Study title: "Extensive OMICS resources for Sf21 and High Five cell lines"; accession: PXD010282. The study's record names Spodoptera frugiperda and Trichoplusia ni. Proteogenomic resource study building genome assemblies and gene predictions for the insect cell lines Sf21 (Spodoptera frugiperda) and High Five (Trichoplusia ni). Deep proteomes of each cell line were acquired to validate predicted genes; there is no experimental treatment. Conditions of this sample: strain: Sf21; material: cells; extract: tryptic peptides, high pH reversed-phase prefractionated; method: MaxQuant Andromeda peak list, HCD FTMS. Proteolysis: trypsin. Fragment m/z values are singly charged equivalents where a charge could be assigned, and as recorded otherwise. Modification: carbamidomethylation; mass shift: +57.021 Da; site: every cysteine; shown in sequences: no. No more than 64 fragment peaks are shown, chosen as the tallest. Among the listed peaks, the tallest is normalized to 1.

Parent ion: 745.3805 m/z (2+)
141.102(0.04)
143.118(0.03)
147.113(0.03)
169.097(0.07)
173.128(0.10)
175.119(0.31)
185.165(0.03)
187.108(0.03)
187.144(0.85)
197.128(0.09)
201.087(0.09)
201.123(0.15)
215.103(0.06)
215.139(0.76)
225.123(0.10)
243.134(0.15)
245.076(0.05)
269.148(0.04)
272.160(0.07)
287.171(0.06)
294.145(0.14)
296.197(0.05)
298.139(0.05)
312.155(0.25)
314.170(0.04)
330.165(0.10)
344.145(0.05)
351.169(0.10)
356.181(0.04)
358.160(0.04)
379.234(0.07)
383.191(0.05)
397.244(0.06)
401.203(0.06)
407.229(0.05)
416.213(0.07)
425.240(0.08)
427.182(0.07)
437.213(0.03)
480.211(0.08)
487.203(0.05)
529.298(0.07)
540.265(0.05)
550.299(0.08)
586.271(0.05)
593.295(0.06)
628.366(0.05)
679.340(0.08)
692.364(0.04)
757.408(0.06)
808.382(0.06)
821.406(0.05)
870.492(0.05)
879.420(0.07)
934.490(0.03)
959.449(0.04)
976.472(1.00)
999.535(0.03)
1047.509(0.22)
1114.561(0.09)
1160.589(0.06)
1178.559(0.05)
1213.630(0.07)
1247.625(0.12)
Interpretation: ELSLAPAEELFDR
Confidence: near certain, 99%
Chemical formula: C66H104N16O23
Calculated monoisotopic mass: 1488.7460 Da
Mass error: +0.3 ppm
Intensity explained: 59%
Cleavages seen: 10 of 12
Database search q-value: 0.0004
Measured neutral mass: 1488.746 Da
Order not fixed by the main ion series: E1-L2, F11-D12
Peaks accounted for:
mz,ion
976.47,y8
215.14,a2
175.12,y1
312.16,b3-H2O
1047.51,y9
201.12,internal LS
243.13,b2
1247.63,y11
330.17,b3
225.12,b2-H2O
173.13,internal LS-CO
201.09,internal AE
679.34,y5
425.24,b4-H2O
550.30,y4
879.42,y7
427.18,internal PAEE
169.10,internal AP
272.16,internal SLA
1160.59,y10
808.38,y6
540.27,internal PAEEL
298.14,internal PAE
141.10,internal AP-CO
959.45,y8-NH3
437.21,y3